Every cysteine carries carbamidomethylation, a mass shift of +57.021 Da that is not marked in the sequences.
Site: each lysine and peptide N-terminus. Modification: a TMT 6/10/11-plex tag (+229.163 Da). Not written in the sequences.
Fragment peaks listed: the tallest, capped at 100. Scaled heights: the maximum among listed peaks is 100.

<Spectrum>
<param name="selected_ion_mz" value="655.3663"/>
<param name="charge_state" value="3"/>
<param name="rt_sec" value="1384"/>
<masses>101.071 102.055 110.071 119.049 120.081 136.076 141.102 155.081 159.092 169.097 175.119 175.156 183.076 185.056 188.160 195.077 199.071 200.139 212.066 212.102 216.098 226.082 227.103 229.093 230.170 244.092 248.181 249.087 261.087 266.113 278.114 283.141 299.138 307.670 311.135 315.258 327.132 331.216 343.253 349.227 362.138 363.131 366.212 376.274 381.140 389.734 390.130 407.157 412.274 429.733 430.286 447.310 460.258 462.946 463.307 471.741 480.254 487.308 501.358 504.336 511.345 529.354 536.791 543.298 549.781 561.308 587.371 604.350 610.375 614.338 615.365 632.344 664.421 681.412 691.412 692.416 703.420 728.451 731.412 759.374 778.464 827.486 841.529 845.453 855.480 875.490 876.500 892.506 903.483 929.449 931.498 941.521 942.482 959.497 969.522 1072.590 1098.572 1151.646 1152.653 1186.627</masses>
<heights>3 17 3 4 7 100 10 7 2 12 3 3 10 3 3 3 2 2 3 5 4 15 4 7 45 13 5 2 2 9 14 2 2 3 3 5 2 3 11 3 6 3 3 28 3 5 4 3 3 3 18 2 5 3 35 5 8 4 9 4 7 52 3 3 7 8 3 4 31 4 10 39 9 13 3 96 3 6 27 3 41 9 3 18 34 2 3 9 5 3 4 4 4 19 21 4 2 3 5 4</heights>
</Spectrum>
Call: TETAVNNLNPAFSK, 0.99
Mods: only the fixed ones
Calculated mass: 1963.0780 Da
Precursor error: -0.5 ppm
Explained intensity: 36%
Bonds covered: 13 of 13
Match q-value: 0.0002
Residues whose order the peaks leave open: none
Fragment assignments: {"y1": 376.274, "y2": 463.307, "y3": 610.375, "y4": 681.412, "y5": 778.464, "y5++": 389.734, "y6": 892.506, "b1": 331.216, "b2": 460.258, "b3": 561.308, "b4": 632.344, "b5": 731.412, "b6": 845.453, "b7": 959.497, "b8": 1072.590, "b9": 1186.627, "b3-H2O": 543.298, "b4-H2O": 614.338, "a4": 604.350, "a5": 703.420, "a7": 931.498, "NPA internal": 283.141, "immonium E": 102.055, "immonium F": 120.081, "whole tag": 230.170}

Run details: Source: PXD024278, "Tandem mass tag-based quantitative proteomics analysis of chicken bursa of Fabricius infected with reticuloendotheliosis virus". The sample was sourced from Gallus gallus. The sample: strain: specific-pathogen-free chicken; material: bursa of Fabricius; fraction: 5. The enzyme used for digestion was trypsin. Which instrument and fragmentation? Q Exactive Plus and HCD.